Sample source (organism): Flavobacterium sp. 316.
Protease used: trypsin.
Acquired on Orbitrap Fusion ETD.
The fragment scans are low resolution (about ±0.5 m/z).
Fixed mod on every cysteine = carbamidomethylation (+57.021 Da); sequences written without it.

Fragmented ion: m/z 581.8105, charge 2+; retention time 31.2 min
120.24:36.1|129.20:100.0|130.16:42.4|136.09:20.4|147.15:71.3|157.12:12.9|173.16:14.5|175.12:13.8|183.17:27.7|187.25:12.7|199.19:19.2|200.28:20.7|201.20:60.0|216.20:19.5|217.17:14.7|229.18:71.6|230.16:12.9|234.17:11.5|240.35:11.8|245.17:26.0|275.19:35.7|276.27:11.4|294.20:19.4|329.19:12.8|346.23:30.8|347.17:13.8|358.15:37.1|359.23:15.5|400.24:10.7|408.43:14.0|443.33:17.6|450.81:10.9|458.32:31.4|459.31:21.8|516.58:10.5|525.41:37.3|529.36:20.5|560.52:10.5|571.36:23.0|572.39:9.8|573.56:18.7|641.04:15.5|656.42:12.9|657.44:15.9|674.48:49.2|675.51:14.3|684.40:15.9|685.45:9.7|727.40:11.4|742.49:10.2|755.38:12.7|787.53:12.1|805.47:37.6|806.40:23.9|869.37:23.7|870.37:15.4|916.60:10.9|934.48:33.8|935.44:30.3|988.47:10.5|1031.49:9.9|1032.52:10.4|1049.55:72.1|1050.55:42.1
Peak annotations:
- y1 +K, 147.15
- y2 +K, 275.19
- y3 +A, 346.23
- y4 +L, 459.31
- y5 +T, 560.52
- y6 +N, 674.48
- y7 +M, 805.47
- y8 +E, 934.48
- y9 +D, 1049.55
- y9 2+, 525.41
- b2 +ID, 229.18
- b3 +E, 358.15
- y1-H2O, 129.20
- y3-NH3, 329.19
- y6-H2O, 656.42
- y6-NH3, 657.44
- y9-H2O, 1031.49
- y9-NH3, 1032.52
- a2, 201.20
- a9, 988.47
- y6 M+1, 675.51
- y7 M+1, 806.40
- y9 M+1, 1050.55
Peptide call: IDEMNTLAKK 0.99
Monoisotopic mass: 1161.6064 Da
Precursor error: +0.1 ppm
Explained intensity: 54%
Backbone bonds with an ion: 9 of 9
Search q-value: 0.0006
Neutral mass: 1161.606 Da
Order not fixed by the main ion series: none